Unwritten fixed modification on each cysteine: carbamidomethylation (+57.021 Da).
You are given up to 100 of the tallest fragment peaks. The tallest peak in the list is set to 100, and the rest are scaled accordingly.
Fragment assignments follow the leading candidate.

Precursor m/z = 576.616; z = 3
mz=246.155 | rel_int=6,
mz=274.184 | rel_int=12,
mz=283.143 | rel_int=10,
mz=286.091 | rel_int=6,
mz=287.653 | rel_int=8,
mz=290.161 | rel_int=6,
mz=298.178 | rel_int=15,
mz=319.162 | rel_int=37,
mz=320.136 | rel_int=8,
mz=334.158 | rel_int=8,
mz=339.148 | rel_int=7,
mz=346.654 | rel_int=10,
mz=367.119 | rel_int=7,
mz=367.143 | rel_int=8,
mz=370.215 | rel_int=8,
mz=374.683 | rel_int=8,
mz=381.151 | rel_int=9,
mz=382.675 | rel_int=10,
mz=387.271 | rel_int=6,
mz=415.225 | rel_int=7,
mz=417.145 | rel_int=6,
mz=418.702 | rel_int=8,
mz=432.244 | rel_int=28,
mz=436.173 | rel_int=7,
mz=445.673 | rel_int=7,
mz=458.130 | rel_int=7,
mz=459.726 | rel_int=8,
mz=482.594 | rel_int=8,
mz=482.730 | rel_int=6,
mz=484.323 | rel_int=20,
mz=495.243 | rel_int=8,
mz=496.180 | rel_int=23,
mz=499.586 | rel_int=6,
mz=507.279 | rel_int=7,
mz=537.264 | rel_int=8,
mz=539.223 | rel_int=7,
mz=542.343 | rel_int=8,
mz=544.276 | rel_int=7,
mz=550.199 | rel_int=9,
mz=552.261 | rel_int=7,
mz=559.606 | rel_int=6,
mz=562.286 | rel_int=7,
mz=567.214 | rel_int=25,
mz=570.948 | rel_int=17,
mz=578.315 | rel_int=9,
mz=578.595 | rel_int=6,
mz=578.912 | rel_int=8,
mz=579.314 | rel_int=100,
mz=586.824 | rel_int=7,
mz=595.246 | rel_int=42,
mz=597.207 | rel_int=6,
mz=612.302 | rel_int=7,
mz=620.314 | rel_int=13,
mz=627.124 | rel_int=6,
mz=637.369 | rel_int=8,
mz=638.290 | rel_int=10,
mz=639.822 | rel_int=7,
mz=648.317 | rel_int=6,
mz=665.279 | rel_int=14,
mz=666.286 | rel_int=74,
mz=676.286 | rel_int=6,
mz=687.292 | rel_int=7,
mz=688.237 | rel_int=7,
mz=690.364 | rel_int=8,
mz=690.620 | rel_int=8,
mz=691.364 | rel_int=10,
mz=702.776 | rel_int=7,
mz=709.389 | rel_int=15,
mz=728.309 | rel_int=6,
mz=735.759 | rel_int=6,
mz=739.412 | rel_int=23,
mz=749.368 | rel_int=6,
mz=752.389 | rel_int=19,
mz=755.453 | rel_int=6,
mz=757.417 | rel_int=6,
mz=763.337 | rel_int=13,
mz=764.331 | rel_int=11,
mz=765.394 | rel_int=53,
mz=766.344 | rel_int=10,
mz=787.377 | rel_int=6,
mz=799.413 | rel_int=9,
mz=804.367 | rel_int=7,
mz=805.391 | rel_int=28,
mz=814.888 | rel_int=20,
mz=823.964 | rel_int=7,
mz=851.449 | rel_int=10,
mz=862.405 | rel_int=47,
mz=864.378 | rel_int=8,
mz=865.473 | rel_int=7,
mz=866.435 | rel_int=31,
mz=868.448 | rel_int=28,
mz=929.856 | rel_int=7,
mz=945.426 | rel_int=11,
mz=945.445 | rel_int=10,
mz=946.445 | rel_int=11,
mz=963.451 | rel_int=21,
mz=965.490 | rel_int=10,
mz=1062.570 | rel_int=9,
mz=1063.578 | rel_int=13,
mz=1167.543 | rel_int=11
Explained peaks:
ion	m/z
y3	319.162
y4	432.244
y5	579.314
y5++	290.161
y6	765.394
y7	866.435
y9	1062.570
y14++	814.888
b5	595.246
b6	666.286
b7	763.337
b8	862.405
b9	963.451
y4-NH3	415.225
y5-NH3	562.286
y6-NH3++	374.683
b9-H2O	945.445
a6	638.290
precursor-NH3+++	570.948
int(PVT)	298.178
int(WF)	334.158
int(NEH)	381.151
int(DNEH)	496.180
b9-H2O isotope	946.445
Top candidate: VDNEHAPVTWFIN(deam)GK
Match confidence: 95%
Chemical formula: C79H114N20O24; Cleavages seen: 9 of 14; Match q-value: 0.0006; Precursor neutral mass: 1726.826 Da; Residues the ladder does not order: D2-H5, N13-K15

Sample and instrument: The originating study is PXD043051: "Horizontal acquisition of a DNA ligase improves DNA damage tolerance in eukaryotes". Derived from Adineta vaga. The peptides come from proteins digested with trypsin. MS used: timsTOF Pro.